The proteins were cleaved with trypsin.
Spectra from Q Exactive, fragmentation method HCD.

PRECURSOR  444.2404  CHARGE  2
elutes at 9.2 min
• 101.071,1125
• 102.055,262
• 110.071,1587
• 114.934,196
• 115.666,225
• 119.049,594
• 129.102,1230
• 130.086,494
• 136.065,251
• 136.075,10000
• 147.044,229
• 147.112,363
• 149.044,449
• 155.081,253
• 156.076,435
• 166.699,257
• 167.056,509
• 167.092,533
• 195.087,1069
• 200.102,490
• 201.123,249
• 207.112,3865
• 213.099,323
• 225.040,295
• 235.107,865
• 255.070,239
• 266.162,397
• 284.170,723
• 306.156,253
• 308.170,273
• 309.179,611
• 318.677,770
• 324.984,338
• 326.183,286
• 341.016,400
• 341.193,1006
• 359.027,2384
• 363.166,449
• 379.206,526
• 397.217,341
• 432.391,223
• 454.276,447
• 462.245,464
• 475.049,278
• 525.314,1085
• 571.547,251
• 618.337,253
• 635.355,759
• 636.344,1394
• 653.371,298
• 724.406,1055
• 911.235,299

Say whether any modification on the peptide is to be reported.
No modifications to list.

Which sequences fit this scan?
YAQALGHK (very high, 99%)

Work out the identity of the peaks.
- 101.071: immonium Q
- 110.071: immonium H
- 129.102: y1-H2O
- 130.086: y1-NH3
- 136.075: immonium Y
- 147.112: y1
- 167.092: int GH-CO
- 195.087: int GH
- 200.102: int AQ
- 207.112: a2
- 235.107: b2
- 266.162: y2-H2O
- 284.170: y2
- 308.170: int LGH
- 318.677: y6-NH3++
- 341.193: y3
- 363.166: b3
- 379.206: int ALGH
- 454.276: y4
- 525.314: y5
- 636.344: y6-NH3
- 653.371: y6
- 724.406: y7

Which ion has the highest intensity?
Peak at m/z 136.075, assigned immonium Y: the immonium ion of tyrosine.

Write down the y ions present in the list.
y1, y2, y3, y4, y5, y6 and y7.

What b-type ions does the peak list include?
b2 and b3.